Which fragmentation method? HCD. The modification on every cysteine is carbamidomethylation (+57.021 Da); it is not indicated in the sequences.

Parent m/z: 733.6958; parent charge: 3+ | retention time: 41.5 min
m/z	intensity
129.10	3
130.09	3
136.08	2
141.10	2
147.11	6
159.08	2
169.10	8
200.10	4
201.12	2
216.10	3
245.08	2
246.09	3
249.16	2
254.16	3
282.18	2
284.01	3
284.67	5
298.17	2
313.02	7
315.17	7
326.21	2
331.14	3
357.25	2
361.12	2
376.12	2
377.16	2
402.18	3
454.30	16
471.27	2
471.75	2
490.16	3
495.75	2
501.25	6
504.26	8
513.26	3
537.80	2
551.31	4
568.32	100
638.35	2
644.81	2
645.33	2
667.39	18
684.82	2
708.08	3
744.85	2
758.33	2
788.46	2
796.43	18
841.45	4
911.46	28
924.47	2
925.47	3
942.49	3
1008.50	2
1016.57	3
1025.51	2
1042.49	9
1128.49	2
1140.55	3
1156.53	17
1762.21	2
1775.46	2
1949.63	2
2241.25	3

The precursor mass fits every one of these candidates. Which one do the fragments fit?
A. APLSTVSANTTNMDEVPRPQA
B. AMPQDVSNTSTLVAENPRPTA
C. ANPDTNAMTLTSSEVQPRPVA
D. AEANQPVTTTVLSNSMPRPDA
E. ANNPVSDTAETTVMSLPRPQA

APLSTVSANTTNMDEVPRPQA, option A.

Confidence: very strong
Ions assigned: y3 315.17 | y4 471.27 | y5 568.32 | y5 2+ 284.67 | y6 667.39 | y7 796.43 | y8 911.46 | y9 1042.49 | y10 1156.53 | b2 169.10 | b3 282.18 | b9 841.45 | b10 942.49 | y2-H2O 200.10 | b6-H2O 551.31 | b7-H2O 638.35 | b10-H2O 924.47 | b10-NH3 925.47 | b11-H2O 1025.51 | b12-NH3 1140.55 | a2 141.10 | SA internal 159.08 | LS internal 201.12 | NT internal 216.10 | DE internal 245.08 | NM internal 246.09 | PR internal 254.16 | PLS internal 298.17 | NMD internal 361.12 | MDE internal 376.12 | NMDE internal 490.16